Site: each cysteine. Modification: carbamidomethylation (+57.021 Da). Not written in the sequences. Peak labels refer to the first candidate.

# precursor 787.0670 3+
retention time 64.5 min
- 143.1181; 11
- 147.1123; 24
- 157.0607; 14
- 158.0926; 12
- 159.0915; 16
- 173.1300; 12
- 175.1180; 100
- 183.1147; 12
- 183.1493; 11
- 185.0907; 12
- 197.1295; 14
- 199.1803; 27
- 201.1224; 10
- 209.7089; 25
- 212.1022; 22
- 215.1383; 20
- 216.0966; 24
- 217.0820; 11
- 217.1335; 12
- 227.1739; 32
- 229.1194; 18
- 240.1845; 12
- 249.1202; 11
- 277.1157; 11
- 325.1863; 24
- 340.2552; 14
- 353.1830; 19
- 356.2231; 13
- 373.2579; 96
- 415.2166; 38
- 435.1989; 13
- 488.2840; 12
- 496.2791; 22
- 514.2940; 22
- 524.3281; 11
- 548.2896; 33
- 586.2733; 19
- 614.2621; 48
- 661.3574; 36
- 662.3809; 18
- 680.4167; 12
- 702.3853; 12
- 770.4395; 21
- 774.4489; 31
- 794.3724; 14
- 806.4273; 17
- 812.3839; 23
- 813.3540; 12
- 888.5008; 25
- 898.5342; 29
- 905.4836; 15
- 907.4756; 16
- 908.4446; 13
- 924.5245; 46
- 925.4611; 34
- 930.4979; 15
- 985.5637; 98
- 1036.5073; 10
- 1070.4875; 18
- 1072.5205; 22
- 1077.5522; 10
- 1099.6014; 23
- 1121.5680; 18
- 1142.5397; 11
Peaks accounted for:
ion	m/z
y1	175.1180
y3	435.1989
y4	548.2896
y5	661.3574
y6	774.4489
y7	888.5008
y8	985.5637
y9	1099.6014
b2	216.0966
b6	614.2621
b8	812.3839
b9	925.4611
b10	1072.5205
y1-NH3	158.0926
b8-H2O	794.3724
b11-NH3	1142.5397
a6	586.2733
int(PNL)	325.1863
Candidate sequences: {"SQGGHFPTIFSTNPNLLLMER": 0.99}
Modified residues: none
Explained intensity: 40%
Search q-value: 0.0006
Source protein: Ciliary microtubule inner protein 2C (CIMIP2C, A6NJV1)
Protein positions: 65-85
Observed mass: 2358.179 Da

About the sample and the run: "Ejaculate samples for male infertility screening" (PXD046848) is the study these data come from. The biological source of the sample is Homo sapiens. Conditions of this sample: material: spermatozoa; clinical group: healthy normozoospermic fertile. Digestion enzyme: trypsin. Instrument = Q Exactive HF.